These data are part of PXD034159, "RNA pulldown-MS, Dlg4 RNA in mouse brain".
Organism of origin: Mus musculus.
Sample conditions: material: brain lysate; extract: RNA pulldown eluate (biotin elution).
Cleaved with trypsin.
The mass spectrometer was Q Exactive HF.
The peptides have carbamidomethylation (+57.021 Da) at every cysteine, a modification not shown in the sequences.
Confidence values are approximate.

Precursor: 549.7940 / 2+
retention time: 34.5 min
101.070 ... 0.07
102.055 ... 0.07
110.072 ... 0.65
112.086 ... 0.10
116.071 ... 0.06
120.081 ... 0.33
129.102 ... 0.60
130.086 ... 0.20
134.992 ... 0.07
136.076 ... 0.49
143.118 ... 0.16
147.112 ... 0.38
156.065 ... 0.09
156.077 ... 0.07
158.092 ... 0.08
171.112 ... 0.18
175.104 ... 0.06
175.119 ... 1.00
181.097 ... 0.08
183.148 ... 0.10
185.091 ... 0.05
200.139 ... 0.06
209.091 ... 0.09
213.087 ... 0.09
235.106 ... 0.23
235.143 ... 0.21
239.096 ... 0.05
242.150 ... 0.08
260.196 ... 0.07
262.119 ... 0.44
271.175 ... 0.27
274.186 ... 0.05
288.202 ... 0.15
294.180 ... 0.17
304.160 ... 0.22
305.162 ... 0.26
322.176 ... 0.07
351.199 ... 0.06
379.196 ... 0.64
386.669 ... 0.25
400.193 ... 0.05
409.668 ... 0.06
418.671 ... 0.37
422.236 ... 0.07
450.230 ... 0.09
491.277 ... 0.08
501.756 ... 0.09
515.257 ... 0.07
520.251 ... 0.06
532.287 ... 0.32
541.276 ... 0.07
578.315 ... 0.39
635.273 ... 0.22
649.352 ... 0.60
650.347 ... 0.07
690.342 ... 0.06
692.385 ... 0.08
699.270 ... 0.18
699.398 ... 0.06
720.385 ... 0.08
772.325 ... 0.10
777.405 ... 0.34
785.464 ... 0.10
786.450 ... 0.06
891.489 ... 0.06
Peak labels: 147.112: y1+ +K, 260.196: y2+ +L, 491.277: y5+ +GSS, 578.315: y6+ +S, 649.352: y7+ +A, 720.385: y8+ +A, 777.405: y9+ +G, 209.091: b2+ +[Gln->pyro-Glu]-QP, 322.176: b3+ +L, 379.196: b4+ +G, 450.230: b5+ +A, 129.102: y1-H2O+, 130.086: y1-NH3+, 304.160: b3-H2O+, 181.097: a2+, 294.180: a3+, 351.199: a4+, 422.236: a5+, 541.276: precursor-NH3++, 242.150: internal LGA, 101.070: Imm-Q
Hits:
  [Gln->pyro-Glu]-QPLGAASGSSLK (firm, 99%)
Mods: cyclisation to pyroglutamate on the N-terminus; Precursor error: +1.6 ppm; Backbone bonds with an ion: 8 of 11; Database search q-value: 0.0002; Taxon: Mus musculus; Precursor neutral mass: 1097.573 Da; Stretches of unproven order: Q1-P2, G8-S10